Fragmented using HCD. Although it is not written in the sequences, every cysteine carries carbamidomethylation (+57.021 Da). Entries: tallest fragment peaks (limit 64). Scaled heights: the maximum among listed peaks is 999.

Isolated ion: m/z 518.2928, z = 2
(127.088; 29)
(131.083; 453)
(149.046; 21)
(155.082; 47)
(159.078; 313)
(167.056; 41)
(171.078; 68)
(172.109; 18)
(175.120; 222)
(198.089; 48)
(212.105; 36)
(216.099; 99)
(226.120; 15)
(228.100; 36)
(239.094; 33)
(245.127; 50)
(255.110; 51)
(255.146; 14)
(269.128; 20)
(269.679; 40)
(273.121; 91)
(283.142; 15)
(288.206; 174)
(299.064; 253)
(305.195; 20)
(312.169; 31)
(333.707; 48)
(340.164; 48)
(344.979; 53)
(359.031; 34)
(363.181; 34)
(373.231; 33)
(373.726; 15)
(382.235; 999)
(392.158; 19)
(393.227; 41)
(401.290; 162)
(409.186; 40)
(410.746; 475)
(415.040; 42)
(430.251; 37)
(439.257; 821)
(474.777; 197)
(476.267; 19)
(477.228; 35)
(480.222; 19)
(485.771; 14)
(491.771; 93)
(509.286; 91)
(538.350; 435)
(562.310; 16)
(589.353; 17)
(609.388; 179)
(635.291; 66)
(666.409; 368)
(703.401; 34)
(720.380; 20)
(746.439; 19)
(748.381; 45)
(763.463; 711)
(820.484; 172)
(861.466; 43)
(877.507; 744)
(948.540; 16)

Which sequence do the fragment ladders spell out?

Taking the precursor at m/z 518.2928 with its charge of 2+, we get a neutral mass of 1034.571 Da.

y ladder from the C-terminus, baseline water + proton = 19.018:
y1 175.120: +156.102 = R
y2 288.206: +113.086 = L/I
y3 401.290: +113.084 = L/I
y4 538.350: +137.060 = H
y5 609.388: +71.038 = A
y6 666.409: +57.021 = G
y7 763.463: +97.054 = P
y8 820.484: +57.021 = G
y9 877.507: +57.023 = G
y10 948.540: +71.033 = A
Remaining mass between the last y ion and MH+: 87.04 = S

b ladder, read from the N-terminal end, beginning with a proton (1.007):
b2 159.078: +158.071 = a gap, perhaps A + S, or G + T
b3 216.099: +57.021 = G
b4 273.121: +57.022 = G
b? 635.291: +362.170 = a stretch of undetermined residues
b? 748.381: +113.090 = L/I
b? 861.466: +113.085 = L/I
MH+ less water exceeds the last b ion by 156.10, corresponding to R

SAGGPGAHILR is the matched peptide, and its calculated mass is 1034.562 Da. Note that the steps do not separate L from I.

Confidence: 99%
Peak identities: 175.120 (y(1)), 288.206 (y(2)), 401.290 (y(3)), 538.350 (y(4)), 609.388 (y(5)), 305.195 (y(5)++), 666.409 (y(6)), 333.707 (y(6)++), 763.463 (y(7)), 382.235 (y(7)++), 820.484 (y(8)), 410.746 (y(8)++), 877.507 (y(9)), 439.257 (y(9)++), 948.540 (y(10)), 474.777 (y(10)++), 159.078 (b(2)), 216.099 (b(3)), 273.121 (b(4)), 635.291 (b(8)), 748.381 (b(9)), 861.466 (b(10)), 746.439 (y(7)-NH3), 198.089 (b(3)-H2O), 255.110 (b(4)-H2O), 409.186 (b(6)-H2O), 480.222 (b(7)-H2O), 131.083 (a(2)), 245.127 (a(4)), 720.380 (a(9)), 509.286 (precursor-H2O++), 127.088 (int GP-CO), 155.082 (int GP), 212.105 (int GGP), 226.120 (int PGA), 269.128 (int GGPG), 283.142 (int AGGP), 363.181 (int PGAH), 476.267 (int PGAHI), 589.353 (int PGAHIL)